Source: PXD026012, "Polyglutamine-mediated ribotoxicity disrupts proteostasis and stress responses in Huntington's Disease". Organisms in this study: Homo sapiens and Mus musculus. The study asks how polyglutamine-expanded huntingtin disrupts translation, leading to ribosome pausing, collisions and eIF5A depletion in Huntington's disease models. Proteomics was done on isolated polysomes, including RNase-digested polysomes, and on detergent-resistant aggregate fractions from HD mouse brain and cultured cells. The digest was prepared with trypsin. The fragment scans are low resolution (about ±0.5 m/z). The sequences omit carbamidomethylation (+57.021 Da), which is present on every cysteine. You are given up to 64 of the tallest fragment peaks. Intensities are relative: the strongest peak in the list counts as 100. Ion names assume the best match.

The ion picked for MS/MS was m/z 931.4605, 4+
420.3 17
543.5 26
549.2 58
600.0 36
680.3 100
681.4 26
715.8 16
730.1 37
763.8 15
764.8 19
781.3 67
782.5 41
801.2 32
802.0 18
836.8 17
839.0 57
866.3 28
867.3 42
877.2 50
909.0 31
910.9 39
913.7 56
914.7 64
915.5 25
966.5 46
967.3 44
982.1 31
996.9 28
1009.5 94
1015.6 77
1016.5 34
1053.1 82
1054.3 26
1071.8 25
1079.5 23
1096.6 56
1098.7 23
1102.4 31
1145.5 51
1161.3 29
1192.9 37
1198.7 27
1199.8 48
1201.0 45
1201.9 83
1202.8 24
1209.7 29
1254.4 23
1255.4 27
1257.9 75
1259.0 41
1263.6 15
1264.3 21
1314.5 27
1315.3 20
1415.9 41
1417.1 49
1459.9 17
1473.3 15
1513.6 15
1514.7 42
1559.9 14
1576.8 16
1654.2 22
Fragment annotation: y5 at 680.3, y8 at 1009.5, b23²⁺ at 1257.9, y6 at 781.3, y4 at 549.2, y9 at 1096.6, b17²⁺ at 966.5, b22²⁺ at 1201.0, y6 13C at 782.5, b13²⁺ at 730.1, b11²⁺ at 600.0, y10 at 1209.7, y18²⁺ at 996.9, b15²⁺ at 866.3, b24²⁺ at 1314.5, b11 at 1198.7, y5 13C at 681.4, b10²⁺ at 543.5, y9-NH3 at 1079.5, y3 at 420.3, y14-NH3 at 1576.8, y22²⁺ at 1263.6
Ranking: {"IIGDGTRDPCLPYSWISPTTGIIISDLTMEMNR": "good"}
Mods: only the fixed ones
Formula: C162H260N42O52S3
Intensity explained: 38%
Bond coverage: 13 of 32
From protein: Ribonucleases P/MRP protein subunit POP1 (POP1, Q99575)
Location: 399-431
Species: Homo sapiens
Order not fixed by the main ion series: I1-C10, P12-Y13, S14-W15, I16-S17, P18-I22, D26-L27, M31-R33